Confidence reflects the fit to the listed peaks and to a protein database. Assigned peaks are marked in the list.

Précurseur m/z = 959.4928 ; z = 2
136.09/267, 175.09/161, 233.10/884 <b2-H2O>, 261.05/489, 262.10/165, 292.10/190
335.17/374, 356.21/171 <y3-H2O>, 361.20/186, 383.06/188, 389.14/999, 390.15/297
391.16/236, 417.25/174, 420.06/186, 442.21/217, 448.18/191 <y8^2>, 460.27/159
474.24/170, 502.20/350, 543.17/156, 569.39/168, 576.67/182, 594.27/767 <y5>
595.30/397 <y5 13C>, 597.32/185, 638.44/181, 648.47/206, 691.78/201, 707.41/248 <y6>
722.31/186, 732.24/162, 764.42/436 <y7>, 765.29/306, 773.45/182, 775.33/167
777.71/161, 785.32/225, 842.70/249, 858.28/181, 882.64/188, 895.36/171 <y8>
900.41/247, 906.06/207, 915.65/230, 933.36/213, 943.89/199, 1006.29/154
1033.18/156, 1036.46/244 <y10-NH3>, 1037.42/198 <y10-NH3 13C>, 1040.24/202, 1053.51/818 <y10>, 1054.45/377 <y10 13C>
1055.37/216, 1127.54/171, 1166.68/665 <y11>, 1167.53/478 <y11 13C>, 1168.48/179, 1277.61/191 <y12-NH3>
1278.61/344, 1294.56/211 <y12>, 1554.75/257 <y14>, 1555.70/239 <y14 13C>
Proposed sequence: YSIPYQLGTMGIGYNIK (99%)
Error: +0.2 ppm; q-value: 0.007; Protein match: Extracellular solute-binding protein, family 1 (Tery_2816, Q110T2); Location: 128-144; Measured neutral mass: 1916.971 Da; Residues whose order the peaks leave open: Y1-I3, P4-Y5, G8-T9, G13-K17

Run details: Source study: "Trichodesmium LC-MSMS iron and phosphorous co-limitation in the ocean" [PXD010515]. Sample species: Trichodesmium erythraeum IMS101. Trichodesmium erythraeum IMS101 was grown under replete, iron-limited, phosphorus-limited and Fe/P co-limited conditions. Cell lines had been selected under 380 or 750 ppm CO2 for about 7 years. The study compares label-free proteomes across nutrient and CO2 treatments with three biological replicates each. The sample: strain: IMS101. The digestion used trypsin. Mass spectrometer: Orbitrap Fusion. MS2 resolution: low (0.5 m/z tolerance).